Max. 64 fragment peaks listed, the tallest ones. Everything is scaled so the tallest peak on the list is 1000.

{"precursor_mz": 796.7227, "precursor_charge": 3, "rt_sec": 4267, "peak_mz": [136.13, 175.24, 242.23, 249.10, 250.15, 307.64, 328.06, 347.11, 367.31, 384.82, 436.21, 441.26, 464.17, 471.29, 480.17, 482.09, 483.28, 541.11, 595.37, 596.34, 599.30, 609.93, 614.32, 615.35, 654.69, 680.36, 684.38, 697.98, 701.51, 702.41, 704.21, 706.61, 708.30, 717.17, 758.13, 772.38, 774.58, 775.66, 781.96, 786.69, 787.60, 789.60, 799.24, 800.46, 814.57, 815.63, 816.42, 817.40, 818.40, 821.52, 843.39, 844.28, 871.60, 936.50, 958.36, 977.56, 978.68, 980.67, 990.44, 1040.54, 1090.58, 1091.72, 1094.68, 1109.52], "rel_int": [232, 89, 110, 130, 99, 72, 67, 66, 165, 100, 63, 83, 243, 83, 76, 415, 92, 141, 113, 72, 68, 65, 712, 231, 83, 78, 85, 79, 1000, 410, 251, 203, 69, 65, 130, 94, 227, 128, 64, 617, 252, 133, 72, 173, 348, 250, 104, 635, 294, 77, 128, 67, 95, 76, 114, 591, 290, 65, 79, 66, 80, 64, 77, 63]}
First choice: SHDSNYLPGPDDIYISPTQIR 0.99
Intensity explained: 58%
Cleavages seen: 10 of 20
Protein: Transcription termination factor Rho (rho, A0A2N9AUW6)
Position in protein: 136-156
Peak annotations: 175.24 (y1) | 614.32 (y5) | 307.64 (y5++) | 701.51 (y6) | 814.57 (y7) | 977.56 (y8) | 1090.58 (y9) | 786.69 (y14++) | 843.39 (y15++) | 541.11 (b5) | 704.21 (b6) | 817.40 (b7) | 706.61 (b13++) | 936.50 (b17++) | 684.38 (y6-NH3) | 799.24 (b7-H2O) | 136.13 (Imm-Y) | 615.35 (y5 isotope) | 702.41 (y6 isotope) | 818.40 (b7 isotope) | 978.68 (y8 isotope) | 1091.72 (y9 isotope)

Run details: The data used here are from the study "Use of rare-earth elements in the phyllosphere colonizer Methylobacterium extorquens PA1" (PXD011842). This sample is of Methylorubrum extorquens PA1 origin. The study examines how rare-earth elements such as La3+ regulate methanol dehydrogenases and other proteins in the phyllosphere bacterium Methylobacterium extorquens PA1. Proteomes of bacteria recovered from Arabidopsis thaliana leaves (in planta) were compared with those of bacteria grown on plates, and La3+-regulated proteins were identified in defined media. Recorded for this sample: strain: PA1; material: bacterial cells. Protease: trypsin. The mass spectrometer used was Orbitrap Fusion, with HCD as the fragmentation method. Low-resolution MS/MS; allow 0.5 m/z on fragment masses.